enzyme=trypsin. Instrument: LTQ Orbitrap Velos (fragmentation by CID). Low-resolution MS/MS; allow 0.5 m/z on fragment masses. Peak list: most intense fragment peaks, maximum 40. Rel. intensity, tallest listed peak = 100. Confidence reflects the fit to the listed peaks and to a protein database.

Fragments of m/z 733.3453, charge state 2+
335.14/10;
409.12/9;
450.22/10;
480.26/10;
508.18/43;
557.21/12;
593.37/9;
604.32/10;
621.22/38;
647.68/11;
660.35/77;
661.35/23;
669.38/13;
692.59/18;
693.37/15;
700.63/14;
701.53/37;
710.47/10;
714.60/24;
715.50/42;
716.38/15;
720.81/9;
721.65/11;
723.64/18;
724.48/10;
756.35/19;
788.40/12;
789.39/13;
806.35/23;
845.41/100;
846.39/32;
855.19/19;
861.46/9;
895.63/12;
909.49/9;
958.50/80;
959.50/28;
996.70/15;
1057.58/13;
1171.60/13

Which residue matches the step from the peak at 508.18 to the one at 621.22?
gap=113.04; residue=leucine or isoleucine (L/I); residue mass=113.08

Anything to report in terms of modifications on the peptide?
Yes, the peptide carries oxidation on M1 and oxidation on M2.

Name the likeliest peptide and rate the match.
M(ox)M(ox)NVIGQPIDGMK
Estimated probability: 0.99

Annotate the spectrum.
[(335.14, "y3"), (409.12, "b3"), (450.22, "y4"), (508.18, "b4"), (593.37, "a5"), (604.32, "b5-17"), (621.22, "b5"), (660.35, "y6"), (661.35, "y6+i"), (788.40, "y7"), (789.39, "b7-17"), (806.35, "b7"), (845.41, "y8"), (846.39, "y8+i"), (958.50, "y9"), (959.50, "y9+i"), (1057.58, "y10"), (1171.60, "y11")]

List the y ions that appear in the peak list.
y3, y4, y6, y7, y8, y9, y10 and y11.

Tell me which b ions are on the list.
b3, b4, b5 and b7.